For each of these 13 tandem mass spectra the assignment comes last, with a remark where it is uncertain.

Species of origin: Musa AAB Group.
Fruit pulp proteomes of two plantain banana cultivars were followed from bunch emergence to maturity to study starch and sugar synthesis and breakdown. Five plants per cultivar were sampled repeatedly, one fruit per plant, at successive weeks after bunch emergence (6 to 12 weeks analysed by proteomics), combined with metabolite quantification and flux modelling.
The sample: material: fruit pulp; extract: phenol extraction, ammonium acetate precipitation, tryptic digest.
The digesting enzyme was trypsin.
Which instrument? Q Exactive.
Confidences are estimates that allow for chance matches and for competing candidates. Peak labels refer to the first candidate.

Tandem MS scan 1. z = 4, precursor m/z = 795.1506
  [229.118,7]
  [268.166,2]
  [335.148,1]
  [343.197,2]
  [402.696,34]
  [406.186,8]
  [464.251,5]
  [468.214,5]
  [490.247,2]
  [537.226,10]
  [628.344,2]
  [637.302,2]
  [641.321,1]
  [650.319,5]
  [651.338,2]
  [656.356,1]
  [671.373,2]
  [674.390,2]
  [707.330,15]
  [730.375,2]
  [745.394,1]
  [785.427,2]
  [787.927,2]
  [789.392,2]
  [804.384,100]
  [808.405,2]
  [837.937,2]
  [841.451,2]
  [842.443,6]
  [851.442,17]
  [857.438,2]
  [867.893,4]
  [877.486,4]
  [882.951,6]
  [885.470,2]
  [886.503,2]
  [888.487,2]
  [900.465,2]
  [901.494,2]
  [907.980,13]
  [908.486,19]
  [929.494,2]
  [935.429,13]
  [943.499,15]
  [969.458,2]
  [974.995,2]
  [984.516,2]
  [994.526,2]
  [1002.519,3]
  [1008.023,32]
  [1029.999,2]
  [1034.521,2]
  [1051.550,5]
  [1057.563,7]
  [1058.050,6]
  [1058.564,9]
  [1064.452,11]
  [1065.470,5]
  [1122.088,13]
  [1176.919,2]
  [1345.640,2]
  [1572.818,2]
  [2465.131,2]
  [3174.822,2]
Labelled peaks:
335.15 y2
406.19 y3
537.23 y4
650.32 y5
707.33 y6
804.38 y7
402.70 y7^2
935.43 y8
468.21 y8^2
1064.45 y9
343.20 b3
671.37 b6
857.44 b8
730.38 b13^2
1572.82 b14
851.44 b15^2
907.98 b16^2
943.50 b17^2
1008.02 b18^2
1057.56 b19^2
1122.09 b20^2
842.44 b15-H2O^2
229.12 internal DL
268.17 internal PGL
908.49 b16^2+i
Putative peptide: VKDLSQADFGRLEIELAEVEMPGLMAC[Carbamidomethyl]R
Confidence: confident, 99%
Alternative assignments: none
PTMs: carbamidomethylation on C27; Intensity explained: 77%; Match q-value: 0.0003; Order taken from the database: V1-D3, L4-Q6, A7-D8, F9-E13, C27-R28

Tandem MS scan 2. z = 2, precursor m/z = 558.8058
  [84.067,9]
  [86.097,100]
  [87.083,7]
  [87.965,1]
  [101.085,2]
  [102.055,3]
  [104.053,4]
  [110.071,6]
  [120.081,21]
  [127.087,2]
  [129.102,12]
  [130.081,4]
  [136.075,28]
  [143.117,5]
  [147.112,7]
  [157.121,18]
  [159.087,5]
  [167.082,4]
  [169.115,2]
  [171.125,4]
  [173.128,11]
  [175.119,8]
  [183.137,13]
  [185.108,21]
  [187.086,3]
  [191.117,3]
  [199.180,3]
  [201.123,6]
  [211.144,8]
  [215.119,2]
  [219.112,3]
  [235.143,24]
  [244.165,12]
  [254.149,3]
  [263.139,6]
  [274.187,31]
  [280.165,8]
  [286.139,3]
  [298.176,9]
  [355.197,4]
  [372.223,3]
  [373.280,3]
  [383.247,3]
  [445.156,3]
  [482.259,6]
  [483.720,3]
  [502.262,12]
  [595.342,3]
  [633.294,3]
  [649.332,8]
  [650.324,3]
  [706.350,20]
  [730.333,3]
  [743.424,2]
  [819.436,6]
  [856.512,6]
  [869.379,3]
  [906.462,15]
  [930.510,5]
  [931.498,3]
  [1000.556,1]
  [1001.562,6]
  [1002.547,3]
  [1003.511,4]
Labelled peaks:
175.12 y1
274.19 y2
649.33 y5
706.35 y6
819.44 y7
906.46 y8
1003.51 y9
502.26 y9^2
211.14 b2
298.18 b3
280.17 b3-H2O
173.13 internal SL-CO
201.12 internal SL
355.20 internal PSLG
86.10 immonium L/I
136.08 immonium Y
Putative peptide: LPSLGPYDVR
Confidence: confident, 99%
Alternative assignments: none
PTMs: none; Intensity explained: 50%; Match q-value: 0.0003; Order taken from the database: P6-D8

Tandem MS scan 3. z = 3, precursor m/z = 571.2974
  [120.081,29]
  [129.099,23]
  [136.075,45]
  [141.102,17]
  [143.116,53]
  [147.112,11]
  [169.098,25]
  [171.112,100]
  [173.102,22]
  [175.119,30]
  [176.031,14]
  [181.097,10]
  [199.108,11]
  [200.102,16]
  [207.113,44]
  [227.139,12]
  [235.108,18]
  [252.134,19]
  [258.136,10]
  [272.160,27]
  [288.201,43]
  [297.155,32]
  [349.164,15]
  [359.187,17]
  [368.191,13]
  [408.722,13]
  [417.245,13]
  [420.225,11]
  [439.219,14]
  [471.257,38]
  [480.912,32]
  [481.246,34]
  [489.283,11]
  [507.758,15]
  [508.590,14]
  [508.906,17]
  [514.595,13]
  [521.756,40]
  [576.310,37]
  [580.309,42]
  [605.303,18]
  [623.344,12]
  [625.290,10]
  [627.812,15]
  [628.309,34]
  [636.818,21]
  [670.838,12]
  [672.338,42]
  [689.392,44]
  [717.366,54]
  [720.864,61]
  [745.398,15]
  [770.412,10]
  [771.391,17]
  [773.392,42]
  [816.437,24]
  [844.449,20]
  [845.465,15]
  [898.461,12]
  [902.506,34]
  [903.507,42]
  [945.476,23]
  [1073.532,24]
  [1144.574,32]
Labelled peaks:
175.12 y1
288.20 y2
417.25 y3
580.31 y4
717.37 y5
359.19 y5^2
816.44 y6
408.72 y6^2
945.48 y7
1073.53 y8
1144.57 y9
636.82 y10^2
672.34 y11^2
720.86 y12^2
480.91 y12^3
771.39 y13^2
514.60 y13^3
171.11 b2
272.16 b3
627.81 y10-H2O^2
628.31 y10-NH3^2
143.12 a2
141.10 internal PA-CO
169.10 internal PA
181.10 internal TP-H2O
199.11 internal TP
200.10 internal AQ
297.16 internal PAQ
368.19 internal PAQA
625.29 internal PAQAQE
136.08 immonium Y
481.25 y12^3+i
Putative peptide: VATPAQAQEVHYELR
Confidence: confident, 99%
Alternative assignments: none
PTMs: none; Intensity explained: 58%; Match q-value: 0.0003; Order taken from the database: V1-A2

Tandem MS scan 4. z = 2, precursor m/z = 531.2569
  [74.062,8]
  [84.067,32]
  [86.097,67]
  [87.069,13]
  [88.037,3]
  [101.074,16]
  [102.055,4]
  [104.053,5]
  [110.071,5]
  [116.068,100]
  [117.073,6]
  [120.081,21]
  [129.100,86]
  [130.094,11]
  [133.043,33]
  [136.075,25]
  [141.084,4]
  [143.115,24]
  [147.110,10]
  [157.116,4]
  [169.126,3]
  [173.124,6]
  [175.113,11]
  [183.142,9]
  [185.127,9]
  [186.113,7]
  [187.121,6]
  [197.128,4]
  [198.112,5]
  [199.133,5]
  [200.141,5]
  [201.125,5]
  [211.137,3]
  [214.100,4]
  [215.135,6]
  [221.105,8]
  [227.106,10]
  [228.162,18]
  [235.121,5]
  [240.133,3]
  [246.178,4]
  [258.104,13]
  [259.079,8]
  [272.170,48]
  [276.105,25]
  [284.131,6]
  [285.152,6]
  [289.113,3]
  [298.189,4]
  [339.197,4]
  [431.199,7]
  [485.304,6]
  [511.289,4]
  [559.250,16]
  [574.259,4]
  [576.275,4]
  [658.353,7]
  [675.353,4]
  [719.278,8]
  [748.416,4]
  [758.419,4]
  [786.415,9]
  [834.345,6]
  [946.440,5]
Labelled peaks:
276.11 y2
834.35 y7
511.29 b5
658.35 b6
786.42 b7
946.44 b8
719.28 y6-H2O
758.42 a7
102.06 immonium E
120.08 immonium F
133.04 immonium C(cam)
Putative peptide: KVPEGFQC[Carbamidomethyl]P
Confidence: probable, 90%
Alternative assignments: none
PTMs: carbamidomethylation on C8; Intensity explained: 15%; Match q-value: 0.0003; Order taken from the database: K1-V2, P3-G5

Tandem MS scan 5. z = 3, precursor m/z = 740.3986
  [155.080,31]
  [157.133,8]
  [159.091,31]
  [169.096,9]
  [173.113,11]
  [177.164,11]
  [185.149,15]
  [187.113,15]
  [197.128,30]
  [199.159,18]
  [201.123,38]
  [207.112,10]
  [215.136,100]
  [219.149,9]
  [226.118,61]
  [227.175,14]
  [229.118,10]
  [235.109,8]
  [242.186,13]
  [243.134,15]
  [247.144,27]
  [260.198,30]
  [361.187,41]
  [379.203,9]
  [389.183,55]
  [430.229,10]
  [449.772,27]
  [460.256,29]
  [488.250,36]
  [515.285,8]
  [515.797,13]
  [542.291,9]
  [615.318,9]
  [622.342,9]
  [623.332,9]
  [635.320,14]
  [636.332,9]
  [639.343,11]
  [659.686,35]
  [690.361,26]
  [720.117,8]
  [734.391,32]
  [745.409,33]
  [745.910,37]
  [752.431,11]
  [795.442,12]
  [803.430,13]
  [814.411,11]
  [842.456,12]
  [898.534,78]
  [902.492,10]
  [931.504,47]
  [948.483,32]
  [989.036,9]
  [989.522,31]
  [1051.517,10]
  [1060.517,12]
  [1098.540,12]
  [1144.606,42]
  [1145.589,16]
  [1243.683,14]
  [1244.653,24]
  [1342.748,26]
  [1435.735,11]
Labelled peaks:
260.20 y2
898.53 y9
449.77 y9^2
515.29 y10^2
1144.61 y11
1243.68 y12
622.34 y12^2
1342.75 y13
745.41 y14^2
989.04 y19^2
659.69 y19^3
243.13 b2
242.19 y2-H2O
931.50 y18-H2O^2
379.20 b4-H2O
215.14 a2
734.39 p-H2O^3
226.12 internal PGA
389.18 internal PGAY
488.25 internal PGAYV
635.32 internal PGAYVF
745.91 y14^2+i
Putative peptide: ELPGAYVFVVDMPGLKGGEIK
Confidence: probable, 90%
Alternative assignments: none
PTMs: none; Intensity explained: 52%; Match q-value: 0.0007; Order taken from the database: E1-L2, P3-V7, P13-E19, I20-K21

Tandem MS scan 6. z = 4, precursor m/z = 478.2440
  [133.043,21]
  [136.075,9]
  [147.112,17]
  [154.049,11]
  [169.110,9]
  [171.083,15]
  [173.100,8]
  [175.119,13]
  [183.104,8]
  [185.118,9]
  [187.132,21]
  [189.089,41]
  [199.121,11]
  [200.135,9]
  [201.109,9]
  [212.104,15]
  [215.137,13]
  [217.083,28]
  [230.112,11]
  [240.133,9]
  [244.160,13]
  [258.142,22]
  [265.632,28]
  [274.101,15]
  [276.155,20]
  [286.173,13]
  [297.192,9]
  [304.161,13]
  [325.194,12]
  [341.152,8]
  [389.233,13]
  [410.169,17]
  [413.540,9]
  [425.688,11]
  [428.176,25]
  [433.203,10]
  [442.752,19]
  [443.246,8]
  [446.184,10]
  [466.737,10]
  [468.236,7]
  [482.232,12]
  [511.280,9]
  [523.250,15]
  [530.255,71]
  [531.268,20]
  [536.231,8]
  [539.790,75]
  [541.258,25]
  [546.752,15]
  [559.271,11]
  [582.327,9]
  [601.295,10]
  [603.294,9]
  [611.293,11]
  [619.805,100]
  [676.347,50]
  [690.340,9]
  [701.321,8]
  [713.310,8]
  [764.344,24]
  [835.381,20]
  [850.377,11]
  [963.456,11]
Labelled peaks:
147.11 y1
276.16 y2
389.23 y3
511.28 y9^2
539.79 y10^2
619.81 y11^2
413.54 y11^3
676.35 y12^2
217.08 b2
274.10 b3
446.18 b5
559.27 b6
258.14 y2-H2O
611.29 y11-NH3^2
428.18 b5-H2O
541.26 b6-H2O
189.09 a2
212.10 internal GAT-H2O
215.14 internal TI
230.11 internal GAT
286.17 internal ATI
133.04 immonium C(cam)
Putative peptide: SEGATILC[Carbamidomethyl]GGGRPQHLEK
Confidence: confident, 99%
Alternative assignments: none
PTMs: carbamidomethylation on C8; Intensity explained: 49%; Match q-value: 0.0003; Order taken from the database: S1-E2, A4-T5, G10-H15

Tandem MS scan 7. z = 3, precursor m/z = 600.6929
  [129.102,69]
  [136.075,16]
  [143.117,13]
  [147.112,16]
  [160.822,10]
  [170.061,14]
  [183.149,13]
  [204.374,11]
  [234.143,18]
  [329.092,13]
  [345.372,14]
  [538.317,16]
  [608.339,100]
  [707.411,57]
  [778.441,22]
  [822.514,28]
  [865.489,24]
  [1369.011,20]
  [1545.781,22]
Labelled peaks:
147.11 y1
234.14 y2
608.34 y6
707.41 y7
778.44 y8
865.49 y9
822.51 b8
129.10 y1-H2O
Putative peptide: VKPDVLLGLSAVGGLFSK
Confidence: probable, 90%
Alternative assignments: none
PTMs: none; Intensity explained: 67%; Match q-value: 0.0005; Order taken from the database: V1-G8, G13-F16

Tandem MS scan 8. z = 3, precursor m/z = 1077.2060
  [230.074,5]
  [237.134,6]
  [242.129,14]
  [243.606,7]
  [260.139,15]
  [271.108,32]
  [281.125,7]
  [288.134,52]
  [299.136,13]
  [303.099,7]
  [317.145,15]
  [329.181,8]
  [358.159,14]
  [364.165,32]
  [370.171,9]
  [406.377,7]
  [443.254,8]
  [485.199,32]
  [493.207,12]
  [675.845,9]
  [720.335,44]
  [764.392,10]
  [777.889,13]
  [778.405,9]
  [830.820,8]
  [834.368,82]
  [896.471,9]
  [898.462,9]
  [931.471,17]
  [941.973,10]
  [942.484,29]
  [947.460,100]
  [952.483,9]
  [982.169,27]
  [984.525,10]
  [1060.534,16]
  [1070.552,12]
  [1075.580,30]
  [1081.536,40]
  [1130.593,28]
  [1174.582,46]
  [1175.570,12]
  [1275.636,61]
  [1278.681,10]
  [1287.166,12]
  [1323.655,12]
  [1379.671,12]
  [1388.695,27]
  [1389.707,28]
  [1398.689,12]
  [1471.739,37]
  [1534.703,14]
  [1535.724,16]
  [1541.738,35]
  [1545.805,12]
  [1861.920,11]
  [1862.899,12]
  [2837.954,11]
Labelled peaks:
364.17 y3
493.21 y4
720.34 y7
834.37 y8
947.46 y9
1060.53 y10
1174.58 y11
1275.64 y12
1388.70 y13
1861.92 y18
931.47 y18^2
1287.17 y25^2
1471.74 y29^2
288.13 b2
764.39 y15-NH3^2
675.85 b13-H2O^2
260.14 a2
281.13 internal PSN-H2O
299.14 internal PSN
329.18 internal ITN
370.17 internal PSNA
485.20 internal PSNAD
1389.71 y13+i
Putative peptide: WTPSNADQAAGRLPGYGVITNIINGGLEC[Carbamidomethyl]GK
Confidence: probable, 90%
Alternative assignments: none
PTMs: carbamidomethylation on C29; Intensity explained: 57%; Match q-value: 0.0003; Order taken from the database: W1-T2, P3-A6, D7-L13, P14-V18, G25-L27, C29-K31

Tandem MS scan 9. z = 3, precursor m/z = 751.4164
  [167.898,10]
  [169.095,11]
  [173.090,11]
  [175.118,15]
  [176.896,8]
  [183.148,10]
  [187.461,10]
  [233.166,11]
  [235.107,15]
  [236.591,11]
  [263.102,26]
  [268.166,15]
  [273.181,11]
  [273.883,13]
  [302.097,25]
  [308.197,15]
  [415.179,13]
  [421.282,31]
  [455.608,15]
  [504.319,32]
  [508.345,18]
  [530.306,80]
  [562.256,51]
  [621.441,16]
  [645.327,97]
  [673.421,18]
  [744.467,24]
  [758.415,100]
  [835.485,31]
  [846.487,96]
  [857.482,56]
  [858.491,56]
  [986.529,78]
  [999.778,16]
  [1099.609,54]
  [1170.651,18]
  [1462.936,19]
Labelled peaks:
175.12 y1
530.31 y4
645.33 y5
758.42 y6
857.48 y7
986.53 y8
1099.61 y9
1170.65 y10
846.49 y15^2
268.17 internal GLP
308.20 internal LPP
421.28 internal LPPI
858.49 y7+i
Putative peptide: FNEGLPPILTALEVLDNQIR
Confidence: probable, 90%
Alternative assignments: none
PTMs: none; Intensity explained: 62%; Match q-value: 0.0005; Order taken from the database: F1-L5, P6-T10, N17-I19

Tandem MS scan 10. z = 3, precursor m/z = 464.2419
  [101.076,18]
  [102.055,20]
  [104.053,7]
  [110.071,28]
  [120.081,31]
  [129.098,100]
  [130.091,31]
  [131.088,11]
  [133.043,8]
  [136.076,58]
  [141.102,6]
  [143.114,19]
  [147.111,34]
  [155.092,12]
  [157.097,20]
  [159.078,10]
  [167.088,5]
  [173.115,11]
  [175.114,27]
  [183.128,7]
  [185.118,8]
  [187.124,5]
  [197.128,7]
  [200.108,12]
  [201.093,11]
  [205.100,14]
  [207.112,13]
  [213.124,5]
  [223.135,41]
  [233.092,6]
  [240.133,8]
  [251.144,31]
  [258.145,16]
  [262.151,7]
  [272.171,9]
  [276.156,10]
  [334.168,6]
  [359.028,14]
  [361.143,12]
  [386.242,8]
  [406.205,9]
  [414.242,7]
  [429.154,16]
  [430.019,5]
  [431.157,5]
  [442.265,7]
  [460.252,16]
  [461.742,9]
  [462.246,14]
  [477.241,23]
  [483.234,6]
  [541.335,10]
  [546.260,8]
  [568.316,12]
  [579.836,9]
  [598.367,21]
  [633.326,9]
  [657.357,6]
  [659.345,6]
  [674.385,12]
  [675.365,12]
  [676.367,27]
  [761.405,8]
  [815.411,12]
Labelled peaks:
262.15 y2
406.21 y4
633.33 y7
442.27 b4
541.34 b5
598.37 b6
815.41 b8
213.12 b4-NH3^2
133.04 immonium C(cam)
Putative peptide: KVVDVGC[Carbamidomethyl]GIGGSSR
Confidence: probable, 90%
Alternative assignments: none
PTMs: carbamidomethylation on C7; Intensity explained: 9%; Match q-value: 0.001; Order taken from the database: K1-D4, I9-G10, G11-S12, S13-R14

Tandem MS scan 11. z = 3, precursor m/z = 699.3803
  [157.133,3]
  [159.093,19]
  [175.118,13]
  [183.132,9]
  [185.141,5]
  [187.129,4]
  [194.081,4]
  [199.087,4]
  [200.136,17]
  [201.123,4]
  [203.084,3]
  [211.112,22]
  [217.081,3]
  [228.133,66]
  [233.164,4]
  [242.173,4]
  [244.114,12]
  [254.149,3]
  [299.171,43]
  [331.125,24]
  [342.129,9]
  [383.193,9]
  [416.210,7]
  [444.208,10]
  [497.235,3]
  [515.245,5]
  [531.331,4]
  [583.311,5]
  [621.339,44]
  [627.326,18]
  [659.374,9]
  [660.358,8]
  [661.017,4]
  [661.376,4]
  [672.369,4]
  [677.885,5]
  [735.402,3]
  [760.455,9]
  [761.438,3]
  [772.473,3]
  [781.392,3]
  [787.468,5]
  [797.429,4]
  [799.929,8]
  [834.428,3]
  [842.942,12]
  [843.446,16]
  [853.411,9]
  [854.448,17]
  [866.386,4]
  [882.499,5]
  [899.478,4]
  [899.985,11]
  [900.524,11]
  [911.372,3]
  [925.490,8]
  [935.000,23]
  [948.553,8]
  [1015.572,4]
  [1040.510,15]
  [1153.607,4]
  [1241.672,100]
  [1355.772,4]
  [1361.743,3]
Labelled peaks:
175.12 y1
659.37 y5
787.47 y6
1015.57 y8
1241.67 y10
621.34 y10^2
677.89 y11^2
842.94 y14^2
899.48 y15^2
935.00 y16^2
228.13 b2
299.17 b3
834.43 y14-NH3^2
200.14 a2
201.12 internal LS
217.08 internal SE
331.13 internal SEN
342.13 internal PED
444.21 internal LSEN
583.31 internal PEDIK
843.45 y14^2+i
Putative peptide: VQALSENIPEDIKEEILR
Confidence: confident, 99%
Alternative assignments: none
PTMs: none; Intensity explained: 58%; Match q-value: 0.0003; Order taken from the database: V1-Q2, S5-N7, P9-E10, D11-I12, E14-L17

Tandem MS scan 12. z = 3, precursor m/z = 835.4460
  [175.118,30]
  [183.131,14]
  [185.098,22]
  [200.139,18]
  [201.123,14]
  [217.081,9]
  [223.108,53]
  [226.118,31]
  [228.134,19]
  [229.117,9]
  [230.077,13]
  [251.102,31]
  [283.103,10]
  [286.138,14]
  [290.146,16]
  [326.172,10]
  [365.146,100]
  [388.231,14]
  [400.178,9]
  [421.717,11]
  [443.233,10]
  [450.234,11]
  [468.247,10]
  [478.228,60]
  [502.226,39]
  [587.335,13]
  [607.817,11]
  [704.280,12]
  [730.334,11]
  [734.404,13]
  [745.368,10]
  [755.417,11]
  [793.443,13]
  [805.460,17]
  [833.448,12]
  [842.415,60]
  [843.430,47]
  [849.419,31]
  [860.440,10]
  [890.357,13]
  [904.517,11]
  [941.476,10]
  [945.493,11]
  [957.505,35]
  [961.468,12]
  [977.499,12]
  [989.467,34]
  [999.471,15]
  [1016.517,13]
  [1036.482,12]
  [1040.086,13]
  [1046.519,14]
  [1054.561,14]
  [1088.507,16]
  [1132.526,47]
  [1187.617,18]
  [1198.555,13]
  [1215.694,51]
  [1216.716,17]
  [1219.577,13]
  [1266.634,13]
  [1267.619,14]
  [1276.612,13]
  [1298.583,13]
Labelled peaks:
805.46 y7
904.52 y8
1215.69 y11
793.44 y15^2
957.51 y19^2
251.10 b2
365.15 b3
478.23 b4
223.11 a2
450.23 a4
228.13 internal GVA
230.08 internal DGG
286.14 internal IDG
Putative peptide: SYNLIDGGVAANNPTLVAMSQIKK
Confidence: probable, 90%
Alternative assignments: none
PTMs: none; Intensity explained: 33%; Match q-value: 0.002; Order taken from the database: S1-Y2, D6-V9, A10-N13, P14-L16, A18-K24

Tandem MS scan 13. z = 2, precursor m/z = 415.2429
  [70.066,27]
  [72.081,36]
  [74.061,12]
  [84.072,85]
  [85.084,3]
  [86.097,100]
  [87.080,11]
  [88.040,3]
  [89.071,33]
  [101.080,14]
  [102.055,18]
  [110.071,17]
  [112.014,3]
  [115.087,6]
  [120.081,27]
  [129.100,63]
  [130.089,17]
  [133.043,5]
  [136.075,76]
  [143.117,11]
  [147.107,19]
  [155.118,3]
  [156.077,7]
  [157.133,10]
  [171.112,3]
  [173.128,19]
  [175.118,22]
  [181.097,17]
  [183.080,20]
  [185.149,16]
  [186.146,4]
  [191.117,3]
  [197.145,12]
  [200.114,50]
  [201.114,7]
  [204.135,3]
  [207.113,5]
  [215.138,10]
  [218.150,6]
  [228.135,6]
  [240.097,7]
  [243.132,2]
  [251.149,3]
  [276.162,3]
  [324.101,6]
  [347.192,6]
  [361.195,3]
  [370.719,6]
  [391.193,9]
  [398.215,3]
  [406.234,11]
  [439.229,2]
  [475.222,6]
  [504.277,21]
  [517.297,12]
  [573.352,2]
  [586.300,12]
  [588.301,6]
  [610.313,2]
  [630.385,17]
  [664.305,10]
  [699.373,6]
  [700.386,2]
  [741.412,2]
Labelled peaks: none
Putative peptide: unidentified